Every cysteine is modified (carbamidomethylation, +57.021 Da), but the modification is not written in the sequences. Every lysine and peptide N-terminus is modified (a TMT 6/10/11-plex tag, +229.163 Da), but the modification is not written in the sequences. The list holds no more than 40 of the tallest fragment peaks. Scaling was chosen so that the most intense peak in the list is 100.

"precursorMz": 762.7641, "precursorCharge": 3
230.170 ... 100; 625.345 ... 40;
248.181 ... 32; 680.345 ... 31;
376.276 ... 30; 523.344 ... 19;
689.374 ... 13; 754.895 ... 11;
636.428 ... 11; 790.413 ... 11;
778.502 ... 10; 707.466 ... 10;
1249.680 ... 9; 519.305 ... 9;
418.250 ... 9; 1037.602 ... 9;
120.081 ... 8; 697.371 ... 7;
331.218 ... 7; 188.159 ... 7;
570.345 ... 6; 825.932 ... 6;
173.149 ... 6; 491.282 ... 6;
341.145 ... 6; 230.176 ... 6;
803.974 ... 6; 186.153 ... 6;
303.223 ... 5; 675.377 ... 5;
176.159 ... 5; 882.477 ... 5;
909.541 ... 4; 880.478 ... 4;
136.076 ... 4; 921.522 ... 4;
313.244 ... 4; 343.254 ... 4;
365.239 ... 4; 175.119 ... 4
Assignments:
376.276 → y1
523.344 → y2
636.428 → y3
707.466 → y4
778.502 → y5
909.541 → y6
803.974 → y10^2+
331.218 → b1
418.250 → b2
680.345 → b4
1037.602 → b5
519.305 → b5^2+
1249.680 → b7
625.345 → b7^2+
689.374 → b8^2+
754.895 → b9^2+
790.413 → b10^2+
825.932 → b11^2+
882.477 → b12^2+
303.223 → a1
341.145 → internal-PDQ
570.345 → internal-DKP
120.081 → imm. F
230.170 → cleaved tag
Best candidate: TSFDKPDQMAALFK [99%]
Elemental formula: C96[13C]12H171N20[15N]3O28S
Calculated mass: 2285.2698 Da
Share of listed intensity explained: 78%
Bond coverage: 11 of 13
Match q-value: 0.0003
Protein match: Nck-associated protein 1 (Nckap1, P55161)
Protein positions: 882-895
Taxon: Rattus norvegicus

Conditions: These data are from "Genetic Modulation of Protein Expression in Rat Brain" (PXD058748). Source organism: Rattus norvegicus. Conditions of this sample: material: whole brain. Enzyme: trypsin. Data were collected with HCD fragmentation on Orbitrap Fusion.